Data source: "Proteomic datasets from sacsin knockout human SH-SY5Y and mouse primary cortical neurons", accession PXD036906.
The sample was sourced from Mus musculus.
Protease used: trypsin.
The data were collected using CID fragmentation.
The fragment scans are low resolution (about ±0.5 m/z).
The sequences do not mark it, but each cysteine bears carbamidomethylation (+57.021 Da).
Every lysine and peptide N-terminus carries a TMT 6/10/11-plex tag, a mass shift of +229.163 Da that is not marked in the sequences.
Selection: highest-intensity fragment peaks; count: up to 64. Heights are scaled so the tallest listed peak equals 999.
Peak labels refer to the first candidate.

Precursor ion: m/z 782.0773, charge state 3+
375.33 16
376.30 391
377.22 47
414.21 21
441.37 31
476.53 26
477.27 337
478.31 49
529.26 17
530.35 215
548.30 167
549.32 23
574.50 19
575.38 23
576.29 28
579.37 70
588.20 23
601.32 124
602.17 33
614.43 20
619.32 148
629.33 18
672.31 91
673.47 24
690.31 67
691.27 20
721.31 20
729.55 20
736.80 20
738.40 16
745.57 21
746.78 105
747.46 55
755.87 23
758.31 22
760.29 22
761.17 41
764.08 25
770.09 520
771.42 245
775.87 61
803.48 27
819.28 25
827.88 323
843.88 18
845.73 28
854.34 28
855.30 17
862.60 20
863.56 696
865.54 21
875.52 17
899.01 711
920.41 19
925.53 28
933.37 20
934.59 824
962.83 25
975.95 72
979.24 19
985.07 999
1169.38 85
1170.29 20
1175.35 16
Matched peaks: y1 (376.30), y2 (477.27), y3 (548.30), y4 (619.32), y5 (690.31), y6 (803.48), y9++ (588.20), b2 (414.21), b4 (721.31), b6 (865.54), b9 (1169.38), b12++ (771.42), b13++ (827.88), b14++ (863.56), b15++ (899.01), b16++ (934.59), b17++ (985.07), y3-H2O (530.35), y4-H2O (601.32), y5-H2O (672.31), b5-H2O (760.29), b9-H2O++ (576.29), b14-H2O++ (854.34), b16-H2O++ (925.53), b17-H2O++ (975.95), y1 isotope (377.22), y2 isotope (478.31), y3 isotope (549.32), y4-H2O isotope (602.17), y5-H2O isotope (673.47), y5 isotope (691.27), b9 isotope (1170.29)
Candidate: IACFGSGSCPQFLAAATK - 99%
Elemental formula: C98[13C]8H168N24[15N]2O29S2
Mass error: -0.9 ppm
Intensity explained: 81%
Protein: Dual E2 ubiquitin-conjugating enzyme/E3 ubiquitin-protein ligase BIRC6 (Birc6, O88738)
Position in protein: 391-408
Taxon: Mus musculus
Measured neutral mass: 2343.210 Da
Order not shown by the fragments: I1-A2, C3-F4, G5-S6, G7-C9, P10-F12